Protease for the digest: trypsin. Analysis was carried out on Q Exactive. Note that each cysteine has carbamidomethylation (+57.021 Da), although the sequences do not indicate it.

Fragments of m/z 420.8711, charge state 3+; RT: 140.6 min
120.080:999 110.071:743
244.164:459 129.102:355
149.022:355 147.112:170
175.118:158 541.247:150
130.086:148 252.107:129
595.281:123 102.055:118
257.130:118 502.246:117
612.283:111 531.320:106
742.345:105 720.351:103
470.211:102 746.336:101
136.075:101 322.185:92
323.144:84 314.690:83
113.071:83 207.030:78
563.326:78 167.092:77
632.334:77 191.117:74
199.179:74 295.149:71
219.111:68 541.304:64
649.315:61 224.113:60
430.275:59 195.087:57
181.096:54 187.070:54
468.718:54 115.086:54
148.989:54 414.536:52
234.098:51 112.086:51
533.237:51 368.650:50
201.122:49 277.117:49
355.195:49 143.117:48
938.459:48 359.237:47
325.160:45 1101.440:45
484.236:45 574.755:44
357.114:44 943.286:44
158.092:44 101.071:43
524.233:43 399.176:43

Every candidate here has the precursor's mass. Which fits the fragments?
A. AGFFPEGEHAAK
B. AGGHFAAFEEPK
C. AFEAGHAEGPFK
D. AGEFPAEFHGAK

Candidate B, AGGHFAAFEEPK. Compare the matched b and y ions: 2 for A, 12 for B, 3 for C and 3 for D.

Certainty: 0.99
Assignments: 101.071 -> a2; 102.055 -> immonium E; 110.071 -> immonium H; 120.080 -> immonium F; 129.102 -> y1-H2O; 130.086 -> y1-NH3; 147.112 -> y1; 158.092 -> a3; 167.092 -> int. GH-CO; 191.117 -> int. FA-CO; 195.087 -> int. GH; 219.111 -> int. FA; 244.164 -> y2; 252.107 -> int. GGH; 277.117 -> int. FE; 295.149 -> a4; 323.144 -> b4; 325.160 -> y5++; 355.195 -> y3-H2O; 399.176 -> int. GGHF; 470.211 -> b5; 484.236 -> y4-H2O; 502.246 -> y4; 541.247 -> b6; 595.281 -> y11++; 612.283 -> b7; 649.315 -> y5; 720.351 -> y6; 938.459 -> y8